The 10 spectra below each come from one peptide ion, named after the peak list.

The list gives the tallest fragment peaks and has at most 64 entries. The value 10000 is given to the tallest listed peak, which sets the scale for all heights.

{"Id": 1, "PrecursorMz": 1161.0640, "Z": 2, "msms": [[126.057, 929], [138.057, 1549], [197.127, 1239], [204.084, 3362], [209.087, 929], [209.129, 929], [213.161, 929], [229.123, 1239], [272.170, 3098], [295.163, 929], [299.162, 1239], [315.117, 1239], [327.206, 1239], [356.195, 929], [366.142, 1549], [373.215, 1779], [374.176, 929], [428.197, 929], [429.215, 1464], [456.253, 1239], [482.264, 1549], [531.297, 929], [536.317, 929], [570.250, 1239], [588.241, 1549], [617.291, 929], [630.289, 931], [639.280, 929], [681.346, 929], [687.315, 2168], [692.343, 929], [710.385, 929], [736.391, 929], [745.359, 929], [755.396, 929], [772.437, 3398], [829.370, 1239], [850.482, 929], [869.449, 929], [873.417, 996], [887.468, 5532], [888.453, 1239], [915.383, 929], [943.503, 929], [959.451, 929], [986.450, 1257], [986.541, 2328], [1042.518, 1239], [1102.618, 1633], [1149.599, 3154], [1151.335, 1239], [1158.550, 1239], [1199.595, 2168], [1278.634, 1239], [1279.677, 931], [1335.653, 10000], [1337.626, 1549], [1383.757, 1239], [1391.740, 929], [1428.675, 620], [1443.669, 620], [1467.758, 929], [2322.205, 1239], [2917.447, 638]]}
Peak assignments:
y2 +PR 272.170
y3 +T 373.215
y7 772.437
y8 +D 887.468
y9 +V 986.541
y10 +Y 1149.599
y11 +E 1278.634
y12 +G 1335.653
b2 +VL 213.161
b4 +GG 327.206
b5 +E 456.253
b7 +AC[+57.0215] 687.315
y3-NH3 356.195
y7-NH3 755.396
y8-H2O 869.449
Best candidate: VLGGEAC[+57.0215]LWGEYVDATNLTPR
How sure: very high, 99%

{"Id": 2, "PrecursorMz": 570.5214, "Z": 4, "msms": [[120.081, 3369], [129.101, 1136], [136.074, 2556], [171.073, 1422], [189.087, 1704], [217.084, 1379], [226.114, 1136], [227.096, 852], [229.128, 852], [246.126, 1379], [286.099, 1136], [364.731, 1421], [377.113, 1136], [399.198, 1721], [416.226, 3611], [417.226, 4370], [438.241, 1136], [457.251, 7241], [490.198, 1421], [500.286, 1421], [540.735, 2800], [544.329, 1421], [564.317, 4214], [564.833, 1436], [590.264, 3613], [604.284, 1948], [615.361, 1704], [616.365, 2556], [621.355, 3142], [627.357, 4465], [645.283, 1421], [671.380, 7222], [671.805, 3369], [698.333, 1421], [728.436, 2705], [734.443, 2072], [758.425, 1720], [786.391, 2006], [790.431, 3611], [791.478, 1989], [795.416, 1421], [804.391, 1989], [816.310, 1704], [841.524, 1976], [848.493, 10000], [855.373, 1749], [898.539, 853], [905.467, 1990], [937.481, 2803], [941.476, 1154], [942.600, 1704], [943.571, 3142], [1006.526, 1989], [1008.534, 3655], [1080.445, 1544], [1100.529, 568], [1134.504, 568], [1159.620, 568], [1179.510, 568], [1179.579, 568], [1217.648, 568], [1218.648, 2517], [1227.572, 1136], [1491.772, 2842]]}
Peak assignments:
y4 457.251
y4++ 229.128
y6 +GI 627.357
y7 +Y 790.431
y8 +F 937.481
b6 645.283
b10 1080.445
b10++ 540.735
b11 +V 1179.510
b11++ 590.264
b12++ +Y 671.805
b15++ +FYG 855.373
immonium F 120.081
immonium Y 136.074
Best candidate: DSHHPASSFNVYFYGIPQGR
How sure: high, 90%

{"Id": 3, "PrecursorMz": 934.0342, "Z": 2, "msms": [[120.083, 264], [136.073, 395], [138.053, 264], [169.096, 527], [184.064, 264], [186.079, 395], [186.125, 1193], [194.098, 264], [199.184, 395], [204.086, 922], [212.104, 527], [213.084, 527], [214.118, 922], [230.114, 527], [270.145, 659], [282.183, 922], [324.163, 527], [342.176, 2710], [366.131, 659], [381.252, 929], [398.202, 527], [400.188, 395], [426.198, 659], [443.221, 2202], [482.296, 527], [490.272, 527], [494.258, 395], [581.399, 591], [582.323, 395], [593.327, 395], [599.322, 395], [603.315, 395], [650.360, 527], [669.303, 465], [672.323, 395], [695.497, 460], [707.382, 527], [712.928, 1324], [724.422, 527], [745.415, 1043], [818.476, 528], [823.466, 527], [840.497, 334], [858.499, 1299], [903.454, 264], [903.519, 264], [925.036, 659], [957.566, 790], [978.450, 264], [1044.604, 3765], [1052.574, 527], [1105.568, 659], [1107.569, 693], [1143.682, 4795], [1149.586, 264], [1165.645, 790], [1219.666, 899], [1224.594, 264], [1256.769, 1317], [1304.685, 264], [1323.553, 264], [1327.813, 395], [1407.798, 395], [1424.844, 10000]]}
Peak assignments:
y7 745.415
y8 +L 858.499
y9 +V 957.566
y10 +S 1044.604
y11 +V 1143.682
y12 +I 1256.769
y13 +A 1327.813
y14 +P 1424.844
y14++ 712.928
b2 +NV 214.118
b3 +Q 342.176
b4 +T 443.221
b8 823.466
y8-H2O 840.497
y14-NH3 1407.798
y16-H2O++ 818.476
b3-H2O 324.163
b4-NH3 426.198
b7-NH3 707.382
b12-NH3 1219.666
a2 186.125
parent-H2O++ 925.036
int PA 169.096
int QT-H2O 212.104
int QT 230.114
int TPA 270.145
int PAI 282.183
int PAIV 381.252
int QTPA 398.202
Best candidate: NVQTPAIVSVLNSGNILK
How sure: very high, 99%

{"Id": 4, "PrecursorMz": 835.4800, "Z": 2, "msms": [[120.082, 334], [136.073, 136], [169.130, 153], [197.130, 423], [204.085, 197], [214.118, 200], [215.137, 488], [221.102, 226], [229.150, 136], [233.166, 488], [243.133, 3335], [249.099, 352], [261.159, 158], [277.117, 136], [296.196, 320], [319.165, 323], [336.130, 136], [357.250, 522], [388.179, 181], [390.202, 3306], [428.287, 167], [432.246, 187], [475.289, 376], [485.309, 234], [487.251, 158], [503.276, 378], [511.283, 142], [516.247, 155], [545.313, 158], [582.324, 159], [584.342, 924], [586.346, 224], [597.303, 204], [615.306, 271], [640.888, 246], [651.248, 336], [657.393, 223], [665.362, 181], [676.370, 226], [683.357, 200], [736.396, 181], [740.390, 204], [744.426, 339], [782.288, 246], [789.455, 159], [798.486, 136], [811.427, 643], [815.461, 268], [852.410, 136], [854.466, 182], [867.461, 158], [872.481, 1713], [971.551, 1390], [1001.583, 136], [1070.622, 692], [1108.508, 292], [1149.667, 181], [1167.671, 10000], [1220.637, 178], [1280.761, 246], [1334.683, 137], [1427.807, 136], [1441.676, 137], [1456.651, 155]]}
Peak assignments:
y3 +PLK 357.250
y4 +A 428.287
y5 +G 485.309
y7 +AT 657.393
y8 +S 744.426
y9 +A 815.461
y10 +G 872.481
y11 +V 971.551
y12 +V 1070.622
y13 +P 1167.671
y13++ 584.342
y14 +I 1280.761
y14++ 640.888
b2 +LE 243.133
b3 +F 390.202
b7 798.486
y10-H2O 854.466
y13-H2O 1149.667
b5-H2O 582.324
a2 215.137
int PV 197.130
int FI-CO 233.166
int FI 261.159
int EF 277.117
int PVV 296.196
immonium F 120.082
Best candidate: LEFIPVVGASATGAPLK
How sure: very high, 99%

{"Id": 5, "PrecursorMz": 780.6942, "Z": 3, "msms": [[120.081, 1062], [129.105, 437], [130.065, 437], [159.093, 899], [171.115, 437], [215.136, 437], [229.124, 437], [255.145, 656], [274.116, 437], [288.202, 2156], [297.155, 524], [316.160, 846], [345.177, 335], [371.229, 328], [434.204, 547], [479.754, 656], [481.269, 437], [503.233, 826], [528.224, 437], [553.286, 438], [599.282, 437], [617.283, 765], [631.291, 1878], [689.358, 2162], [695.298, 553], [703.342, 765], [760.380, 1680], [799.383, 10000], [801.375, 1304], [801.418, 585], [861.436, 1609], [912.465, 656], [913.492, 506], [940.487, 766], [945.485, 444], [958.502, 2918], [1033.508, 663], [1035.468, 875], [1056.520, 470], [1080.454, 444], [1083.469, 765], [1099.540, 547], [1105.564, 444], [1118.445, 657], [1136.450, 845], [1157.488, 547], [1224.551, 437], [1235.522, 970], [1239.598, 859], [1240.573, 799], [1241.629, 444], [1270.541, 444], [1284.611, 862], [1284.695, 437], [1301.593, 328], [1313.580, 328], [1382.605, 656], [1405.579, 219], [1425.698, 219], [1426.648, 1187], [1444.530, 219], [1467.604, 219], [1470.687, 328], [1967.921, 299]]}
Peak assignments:
y2 +LR 288.202
y7 689.358
y7++ 345.177
y8 +A 760.380
y9 +T 861.436
y10 +P 958.502
y10++ 479.754
y11 +F 1105.564
y11++ 553.286
b6 617.283
b10 1136.450
b11 +V 1235.522
b12 +F 1382.605
y10-H2O 940.487
b10-H2O 1118.445
immonium F 120.081
Best candidate: VDSDSLC[+57.0215]TEEVFPTAGAGTDLR
How sure: high, 90%

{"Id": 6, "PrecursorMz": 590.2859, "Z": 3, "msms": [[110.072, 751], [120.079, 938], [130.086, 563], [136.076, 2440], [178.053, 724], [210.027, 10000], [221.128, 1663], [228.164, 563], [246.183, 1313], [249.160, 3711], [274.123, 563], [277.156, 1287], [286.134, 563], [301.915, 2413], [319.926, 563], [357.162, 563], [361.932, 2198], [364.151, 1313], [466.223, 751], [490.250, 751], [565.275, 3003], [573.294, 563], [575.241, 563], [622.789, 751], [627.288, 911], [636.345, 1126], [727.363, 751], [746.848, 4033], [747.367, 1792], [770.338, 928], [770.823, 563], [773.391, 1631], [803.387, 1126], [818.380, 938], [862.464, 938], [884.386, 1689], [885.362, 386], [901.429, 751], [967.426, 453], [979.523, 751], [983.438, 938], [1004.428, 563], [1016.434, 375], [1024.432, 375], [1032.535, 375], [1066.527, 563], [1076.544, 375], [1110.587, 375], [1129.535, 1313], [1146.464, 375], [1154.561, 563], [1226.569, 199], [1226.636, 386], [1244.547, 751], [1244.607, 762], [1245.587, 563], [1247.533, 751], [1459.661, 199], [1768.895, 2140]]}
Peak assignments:
y2 +VK 246.183
y5 +FQD 636.345
y6 +H 773.391
y9 +PMQ 1129.535
y9++ 565.275
y10++ +D 622.789
y12++ +TF 746.848
y13++ +I 803.387
b2 +YI 277.156
y1-NH3 130.086
y10-H2O 1226.569
a2 249.160
int TFD 364.151
immonium H 110.072
immonium F 120.079
immonium Y 136.076
Best candidate: YITFDPMQHFQDVK
How sure: very high, 99%

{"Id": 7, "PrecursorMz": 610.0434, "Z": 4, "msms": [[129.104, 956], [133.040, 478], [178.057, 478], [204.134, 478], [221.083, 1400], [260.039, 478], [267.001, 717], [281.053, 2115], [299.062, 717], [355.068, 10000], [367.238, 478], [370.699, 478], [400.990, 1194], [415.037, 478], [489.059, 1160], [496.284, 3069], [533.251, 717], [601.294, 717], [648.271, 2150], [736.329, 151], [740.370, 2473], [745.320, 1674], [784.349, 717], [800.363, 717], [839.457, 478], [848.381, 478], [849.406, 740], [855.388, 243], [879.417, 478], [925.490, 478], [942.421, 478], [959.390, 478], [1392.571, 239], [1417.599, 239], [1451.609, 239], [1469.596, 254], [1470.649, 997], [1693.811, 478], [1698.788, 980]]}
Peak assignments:
y4 533.251
y5 +D 648.271
y6 +P 745.320
y12 1470.649
y14++ +VQ 849.406
b3 +RPL 367.238
b4 +E 496.284
b6 +PM[+15.9949] 740.370
b6++ 370.699
b7 +V 839.457
Best candidate: RPLEPM[+15.9949]VQQRPPSC[+57.0215]PDC[+57.0215]TPR
How sure: high, 90%

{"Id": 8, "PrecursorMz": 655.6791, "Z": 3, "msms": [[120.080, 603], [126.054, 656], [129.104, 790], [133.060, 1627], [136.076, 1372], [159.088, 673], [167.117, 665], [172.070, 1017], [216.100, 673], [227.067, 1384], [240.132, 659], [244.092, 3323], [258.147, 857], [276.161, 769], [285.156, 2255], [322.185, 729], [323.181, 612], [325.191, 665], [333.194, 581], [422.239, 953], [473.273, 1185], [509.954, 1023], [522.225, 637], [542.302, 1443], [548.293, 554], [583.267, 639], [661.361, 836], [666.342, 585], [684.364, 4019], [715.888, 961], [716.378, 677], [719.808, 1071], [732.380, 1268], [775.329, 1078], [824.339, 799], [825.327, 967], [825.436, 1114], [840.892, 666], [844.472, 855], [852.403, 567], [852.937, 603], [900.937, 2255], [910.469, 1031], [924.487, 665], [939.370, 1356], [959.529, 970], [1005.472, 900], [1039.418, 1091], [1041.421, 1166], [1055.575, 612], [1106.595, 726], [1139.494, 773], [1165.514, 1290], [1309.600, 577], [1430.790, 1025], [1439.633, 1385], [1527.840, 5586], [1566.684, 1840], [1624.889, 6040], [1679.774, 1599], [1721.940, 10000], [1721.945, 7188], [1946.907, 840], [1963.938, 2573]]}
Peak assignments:
y4 473.273
y6 +PN 684.364
y8 +FK 959.529
y9 +F 1106.595
y12 +PLN 1430.790
y12++ 715.888
y13 +P 1527.840
y14 +P 1624.889
y14+++ 542.302
y15 +P 1721.940
b2 +DQ 244.092
y1-H2O 129.104
y2-NH3 258.147
y5-H2O++ 285.156
b2-NH3 227.067
a2 216.100
int PPLN 422.239
int PPLNFF 716.378
immonium F 120.080
Best candidate: DQPPPPLNFFKPNPTQK
How sure: very high, 99%

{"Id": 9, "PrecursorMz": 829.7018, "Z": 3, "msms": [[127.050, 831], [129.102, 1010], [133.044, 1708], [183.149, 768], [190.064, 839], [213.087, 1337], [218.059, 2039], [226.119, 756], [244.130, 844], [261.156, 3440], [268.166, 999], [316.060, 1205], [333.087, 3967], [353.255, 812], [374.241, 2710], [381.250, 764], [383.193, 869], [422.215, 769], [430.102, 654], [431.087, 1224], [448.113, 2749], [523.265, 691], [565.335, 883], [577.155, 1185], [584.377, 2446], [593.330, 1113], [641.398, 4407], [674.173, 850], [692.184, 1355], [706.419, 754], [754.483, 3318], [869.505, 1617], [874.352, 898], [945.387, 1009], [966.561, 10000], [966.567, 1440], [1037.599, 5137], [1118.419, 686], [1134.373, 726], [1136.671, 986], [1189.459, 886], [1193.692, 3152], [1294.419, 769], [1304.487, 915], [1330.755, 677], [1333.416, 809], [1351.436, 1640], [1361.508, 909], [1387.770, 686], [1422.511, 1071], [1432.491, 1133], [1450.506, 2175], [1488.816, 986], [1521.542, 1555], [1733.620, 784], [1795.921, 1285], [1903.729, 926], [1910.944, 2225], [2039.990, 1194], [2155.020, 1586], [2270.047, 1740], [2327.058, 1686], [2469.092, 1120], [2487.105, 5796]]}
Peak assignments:
y2 +NK 261.156
y3 +I 374.241
y5 +PI 584.377
y6 +G 641.398
y7 +I 754.483
y8 +D 869.505
y9 +P 966.561
y10 +A 1037.599
y11 +V 1136.671
y12 +G 1193.692
y13 +H 1330.755
y14 +G 1387.770
y15 +T 1488.816
y17 +C[+57.0215]F 1795.921
y18 +D 1910.944
y19 +E 2039.990
y20 +D 2155.020
y21 +D 2270.047
y22 +G 2327.058
b2 +C[+57.0215]G 218.059
b3 +D 333.087
b4 +D 448.113
b5 +E 577.155
b6 +D 692.184
b11 1294.419
b12 +G 1351.436
b13 +V 1450.506
b14 +A 1521.542
b16 +PD 1733.620
b18 +IG 1903.729
y1-H2O 129.102
y2-NH3 244.130
b4-H2O 430.102
b6-H2O 674.173
b12-H2O 1333.416
b13-H2O 1432.491
a1 133.044
a2 190.064
a13 1422.511
parent 2487.105
int PD 213.087
int VAP 268.166
int IGPI 381.250
int VAPD 383.193
int PDIGPI 593.330
Best candidate: C[+57.0215]GDDEDC[+57.0215]FTGHGVAPDIGPIINK
How sure: very high, 99%

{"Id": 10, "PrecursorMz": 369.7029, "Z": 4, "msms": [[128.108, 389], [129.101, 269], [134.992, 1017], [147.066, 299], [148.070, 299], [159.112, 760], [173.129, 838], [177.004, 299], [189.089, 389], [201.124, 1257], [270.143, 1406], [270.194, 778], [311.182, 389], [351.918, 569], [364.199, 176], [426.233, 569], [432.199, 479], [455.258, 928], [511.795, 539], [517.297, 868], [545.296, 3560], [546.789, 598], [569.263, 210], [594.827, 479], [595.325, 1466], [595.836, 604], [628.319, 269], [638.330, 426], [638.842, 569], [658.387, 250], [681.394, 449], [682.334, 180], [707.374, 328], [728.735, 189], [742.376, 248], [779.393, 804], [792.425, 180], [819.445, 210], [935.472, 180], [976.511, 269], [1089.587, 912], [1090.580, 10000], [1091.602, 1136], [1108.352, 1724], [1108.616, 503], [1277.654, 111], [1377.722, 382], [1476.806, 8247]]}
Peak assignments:
y3 +C[+57.0215]PR 432.199
y4 +H 569.263
y5 +L 682.334
y6 +P 779.393
y9 +PGR 1089.587
y9++ 545.296
y10++ +V 594.827
y11++ +S 638.330
b2 +VT 201.124
b3-H2O 270.143
a2 173.129
int PGR 311.182
Best candidate: VTSVPGRPLHC[+57.0215]PR
How sure: very high, 99%

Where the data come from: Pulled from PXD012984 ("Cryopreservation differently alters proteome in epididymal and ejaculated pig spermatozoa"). Organism of origin: Sus scrofa domesticus. The sample: material: spermatozoa. Proteins were digested with trypsin. Tandem mass spectra were obtained on TripleTOF 5600.